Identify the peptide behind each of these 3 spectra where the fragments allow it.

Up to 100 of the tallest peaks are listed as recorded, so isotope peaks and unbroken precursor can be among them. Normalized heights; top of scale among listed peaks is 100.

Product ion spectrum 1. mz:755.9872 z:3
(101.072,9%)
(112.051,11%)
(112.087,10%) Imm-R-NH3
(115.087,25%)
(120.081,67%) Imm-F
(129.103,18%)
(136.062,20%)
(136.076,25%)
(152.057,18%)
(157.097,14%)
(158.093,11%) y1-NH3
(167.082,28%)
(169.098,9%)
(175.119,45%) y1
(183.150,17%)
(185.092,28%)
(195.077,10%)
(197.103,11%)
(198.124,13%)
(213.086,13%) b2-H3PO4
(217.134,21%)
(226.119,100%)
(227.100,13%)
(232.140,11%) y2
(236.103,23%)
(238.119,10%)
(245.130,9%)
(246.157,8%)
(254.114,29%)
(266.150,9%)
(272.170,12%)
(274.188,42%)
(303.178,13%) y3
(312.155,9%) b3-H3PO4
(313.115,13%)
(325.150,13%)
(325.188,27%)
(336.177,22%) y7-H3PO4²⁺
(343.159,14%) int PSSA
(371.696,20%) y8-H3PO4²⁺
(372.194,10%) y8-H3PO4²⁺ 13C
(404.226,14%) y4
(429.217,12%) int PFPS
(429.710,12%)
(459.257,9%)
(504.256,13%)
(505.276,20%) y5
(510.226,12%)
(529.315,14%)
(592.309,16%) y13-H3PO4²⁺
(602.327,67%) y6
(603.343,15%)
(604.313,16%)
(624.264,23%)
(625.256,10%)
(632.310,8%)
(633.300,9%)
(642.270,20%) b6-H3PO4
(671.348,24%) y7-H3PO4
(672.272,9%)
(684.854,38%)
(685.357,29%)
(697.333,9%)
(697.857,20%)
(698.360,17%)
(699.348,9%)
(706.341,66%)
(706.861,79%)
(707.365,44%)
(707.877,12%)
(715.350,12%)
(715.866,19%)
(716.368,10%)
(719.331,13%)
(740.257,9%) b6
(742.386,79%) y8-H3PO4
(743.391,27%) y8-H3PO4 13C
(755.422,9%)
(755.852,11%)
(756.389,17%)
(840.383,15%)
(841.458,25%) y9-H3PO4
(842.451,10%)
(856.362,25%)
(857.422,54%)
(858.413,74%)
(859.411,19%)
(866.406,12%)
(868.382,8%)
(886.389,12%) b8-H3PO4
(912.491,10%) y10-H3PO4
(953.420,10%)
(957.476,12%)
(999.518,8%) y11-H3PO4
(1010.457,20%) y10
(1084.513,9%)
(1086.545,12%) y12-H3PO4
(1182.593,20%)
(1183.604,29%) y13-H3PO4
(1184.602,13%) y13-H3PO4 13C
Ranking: {"ET(ph)VDTNPFPSSAVAS(ph)PTTAGR with an M+1 precursor": "possible, 55%", "ETVDT(ph)NPFPSSAVAS(ph)PTTAGR with an M+1 precursor": "possible, 45%"}

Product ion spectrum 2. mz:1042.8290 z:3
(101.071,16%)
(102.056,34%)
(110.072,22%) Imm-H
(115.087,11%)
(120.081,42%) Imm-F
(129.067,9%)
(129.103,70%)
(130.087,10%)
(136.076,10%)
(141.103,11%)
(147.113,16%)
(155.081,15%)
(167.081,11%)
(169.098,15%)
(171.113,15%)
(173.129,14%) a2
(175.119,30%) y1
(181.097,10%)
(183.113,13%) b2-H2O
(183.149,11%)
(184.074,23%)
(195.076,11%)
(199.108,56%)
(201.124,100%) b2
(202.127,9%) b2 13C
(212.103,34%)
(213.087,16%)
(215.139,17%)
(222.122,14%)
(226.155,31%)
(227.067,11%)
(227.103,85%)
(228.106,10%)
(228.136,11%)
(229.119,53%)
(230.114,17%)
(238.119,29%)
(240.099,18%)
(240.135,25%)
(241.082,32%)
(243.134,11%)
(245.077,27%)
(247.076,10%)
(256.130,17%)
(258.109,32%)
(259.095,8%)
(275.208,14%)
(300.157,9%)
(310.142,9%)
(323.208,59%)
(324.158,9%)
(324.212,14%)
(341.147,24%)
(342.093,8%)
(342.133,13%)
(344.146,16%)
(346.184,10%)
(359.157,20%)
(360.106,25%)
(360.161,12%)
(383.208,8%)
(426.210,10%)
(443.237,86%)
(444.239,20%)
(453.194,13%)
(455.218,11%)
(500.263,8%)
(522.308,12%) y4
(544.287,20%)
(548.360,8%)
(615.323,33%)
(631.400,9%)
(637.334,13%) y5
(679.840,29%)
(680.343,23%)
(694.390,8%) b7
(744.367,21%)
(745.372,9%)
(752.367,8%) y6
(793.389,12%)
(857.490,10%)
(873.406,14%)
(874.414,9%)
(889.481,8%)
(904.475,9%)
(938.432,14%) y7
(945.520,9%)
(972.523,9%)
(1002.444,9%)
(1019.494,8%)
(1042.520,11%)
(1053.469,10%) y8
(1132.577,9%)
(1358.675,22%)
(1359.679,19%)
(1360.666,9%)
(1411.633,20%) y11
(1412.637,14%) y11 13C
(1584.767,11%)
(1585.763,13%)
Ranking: {"SILAAHTLSS(ph)PSTPGTLPNFDWDDFVTR with an M+1 precursor": "unlikely, 35%", "SILAAHTLS(ph)SPSTPGTLPNFDWDDFVTR with an M+1 precursor": "unlikely, 30%", "SILAAHTLSSPST(ph)PGTLPNFDWDDFVTR with an M+1 precursor": "unlikely, 10%", "SILAAHTLSSPS(ph)TPGTLPNFDWDDFVTR with an M+1 precursor": "unlikely, 5%"}

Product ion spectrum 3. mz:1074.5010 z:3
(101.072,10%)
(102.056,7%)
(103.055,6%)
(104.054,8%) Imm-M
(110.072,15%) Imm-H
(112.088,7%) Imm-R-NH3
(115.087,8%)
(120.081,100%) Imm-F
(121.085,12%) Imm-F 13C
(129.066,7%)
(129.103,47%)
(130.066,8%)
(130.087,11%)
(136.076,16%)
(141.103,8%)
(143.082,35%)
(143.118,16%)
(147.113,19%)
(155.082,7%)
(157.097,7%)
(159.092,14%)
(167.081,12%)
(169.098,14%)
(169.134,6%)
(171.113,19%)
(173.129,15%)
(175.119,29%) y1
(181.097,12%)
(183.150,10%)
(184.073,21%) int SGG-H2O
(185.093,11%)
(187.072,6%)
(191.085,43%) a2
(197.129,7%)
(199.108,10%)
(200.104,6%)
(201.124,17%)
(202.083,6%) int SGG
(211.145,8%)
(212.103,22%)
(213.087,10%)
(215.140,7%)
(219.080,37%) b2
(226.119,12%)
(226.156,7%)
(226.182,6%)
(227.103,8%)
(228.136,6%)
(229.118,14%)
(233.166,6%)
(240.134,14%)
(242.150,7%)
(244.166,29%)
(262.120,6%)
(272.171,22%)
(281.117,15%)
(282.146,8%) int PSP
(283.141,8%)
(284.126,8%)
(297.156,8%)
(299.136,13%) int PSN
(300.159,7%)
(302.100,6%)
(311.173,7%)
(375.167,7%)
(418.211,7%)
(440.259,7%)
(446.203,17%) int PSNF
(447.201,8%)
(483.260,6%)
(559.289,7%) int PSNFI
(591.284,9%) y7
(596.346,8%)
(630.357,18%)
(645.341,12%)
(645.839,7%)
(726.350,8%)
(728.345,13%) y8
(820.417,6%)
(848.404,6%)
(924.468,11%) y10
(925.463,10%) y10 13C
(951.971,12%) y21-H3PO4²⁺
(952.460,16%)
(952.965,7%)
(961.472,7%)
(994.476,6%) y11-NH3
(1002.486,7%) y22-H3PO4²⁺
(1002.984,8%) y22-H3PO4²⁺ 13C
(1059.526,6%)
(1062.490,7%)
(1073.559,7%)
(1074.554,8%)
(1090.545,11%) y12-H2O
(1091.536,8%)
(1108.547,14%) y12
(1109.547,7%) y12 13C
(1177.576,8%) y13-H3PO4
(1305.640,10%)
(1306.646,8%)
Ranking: {"SMLDPSNFILTPNGTGGNKS(ph)PSPVHSGGGSAR with an M+2 precursor": "likely, 75%", "SMLDPSNFILTPNGTGGNKSPS(ph)PVHSGGGSAR with an M+2 precursor": "unlikely, 10%"}

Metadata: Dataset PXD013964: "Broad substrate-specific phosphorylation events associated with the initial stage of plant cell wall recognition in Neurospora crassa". The origin of the sample is Neurospora crassa. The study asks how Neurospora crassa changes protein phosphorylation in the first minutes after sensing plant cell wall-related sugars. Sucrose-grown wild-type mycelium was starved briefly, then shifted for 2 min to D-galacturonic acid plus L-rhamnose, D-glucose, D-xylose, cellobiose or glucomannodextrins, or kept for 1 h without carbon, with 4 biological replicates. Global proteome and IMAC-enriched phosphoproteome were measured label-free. Proteins were digested with trypsin. The mass spectrometer used for acquisition was Q Exactive.